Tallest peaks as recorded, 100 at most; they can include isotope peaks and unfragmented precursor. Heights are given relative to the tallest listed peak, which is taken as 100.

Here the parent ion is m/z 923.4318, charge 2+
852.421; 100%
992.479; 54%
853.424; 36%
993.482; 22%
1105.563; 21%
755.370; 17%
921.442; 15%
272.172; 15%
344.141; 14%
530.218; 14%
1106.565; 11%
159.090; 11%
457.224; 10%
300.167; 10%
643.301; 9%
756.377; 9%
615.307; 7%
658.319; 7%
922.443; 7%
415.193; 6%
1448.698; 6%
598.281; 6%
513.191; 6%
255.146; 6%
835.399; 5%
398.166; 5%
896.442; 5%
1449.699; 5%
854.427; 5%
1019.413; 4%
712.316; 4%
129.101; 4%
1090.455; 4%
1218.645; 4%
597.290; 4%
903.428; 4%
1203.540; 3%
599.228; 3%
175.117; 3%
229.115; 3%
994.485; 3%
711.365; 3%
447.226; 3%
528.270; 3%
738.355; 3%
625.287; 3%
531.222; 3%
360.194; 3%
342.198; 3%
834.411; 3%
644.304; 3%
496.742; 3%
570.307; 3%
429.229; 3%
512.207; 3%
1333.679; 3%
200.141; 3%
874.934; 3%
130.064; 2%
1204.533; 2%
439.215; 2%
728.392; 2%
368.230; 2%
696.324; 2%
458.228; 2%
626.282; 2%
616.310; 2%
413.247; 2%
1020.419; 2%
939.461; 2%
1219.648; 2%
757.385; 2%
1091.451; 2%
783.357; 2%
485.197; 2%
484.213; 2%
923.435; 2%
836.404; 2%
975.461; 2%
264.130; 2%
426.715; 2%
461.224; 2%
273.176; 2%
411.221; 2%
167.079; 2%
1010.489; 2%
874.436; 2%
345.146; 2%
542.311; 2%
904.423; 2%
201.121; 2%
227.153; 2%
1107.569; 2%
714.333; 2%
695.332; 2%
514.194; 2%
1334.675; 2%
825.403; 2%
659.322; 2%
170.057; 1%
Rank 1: WLDDLLAS(+79.97)PPPNSGGAR
Certainty: 99%
Mods: phosphorylation on S8
Calculated mass: 1844.8458 Da
Backbone bonds with an ion: 12 of 16
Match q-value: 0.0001
Stretches of unproven order: W1-L2, P11-N12, G14-A16
Fragment matches: {"175.12": "y1", "360.19": "y4", "447.23": "y5", "658.32": "y7", "755.37": "y8", "852.42": "y9", "426.72": "y9++", "1019.41": "y10", "1090.46": "y11", "1203.54": "y12", "300.17": "b2", "415.19": "b3", "530.22": "b4", "643.30": "b5", "834.41": "y9-H2O", "835.40": "y9-NH3", "921.44": "y10-H3PO4", "461.22": "y10-H3PO4++", "992.48": "y11-H3PO4", "496.74": "y11-H3PO4++", "1105.56": "y12-H3PO4", "1218.65": "y13-H3PO4", "1333.68": "y14-H3PO4", "1448.70": "y15-H3PO4", "512.21": "b4-H2O", "625.29": "b5-H2O", "896.44": "b8-H3PO4", "272.17": "a2", "615.31": "a5", "874.44": "precursor-H3PO4++", "201.12": "internal LD-CO", "229.12": "internal LD", "342.20": "internal DLL", "344.14": "internal LDD", "457.22": "internal LDDL", "159.09": "W immonium", "273.18": "a2 iso1", "345.15": "internal LDD iso1", "458.23": "internal LDDL iso1", "531.22": "b4 iso1", "616.31": "a5 iso1", "644.30": "b5 iso1", "659.32": "y7 iso1", "756.38": "y8 iso1", "757.39": "y8 iso2", "836.40": "y9-NH3 iso1", "853.42": "y9 iso1", "854.43": "y9 iso2", "874.93": "precursor-H3PO4++ iso1", "922.44": "y10-H3PO4 iso1", "993.48": "y11-H3PO4 iso1", "994.49": "y11-H3PO4 iso2", "1020.42": "y10 iso1", "1091.45": "y11 iso1", "1106.57": "y12-H3PO4 iso1", "1107.57": "y12-H3PO4 iso2", "1219.65": "y13-H3PO4 iso1", "1334.68": "y14-H3PO4 iso1", "1449.70": "y15-H3PO4 iso1"}

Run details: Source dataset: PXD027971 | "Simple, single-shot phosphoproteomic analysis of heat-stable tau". Species listed for the study: Macaca mulatta and Rattus norvegicus. Digestion of the proteins employed trypsin. The instrument was Q Exactive.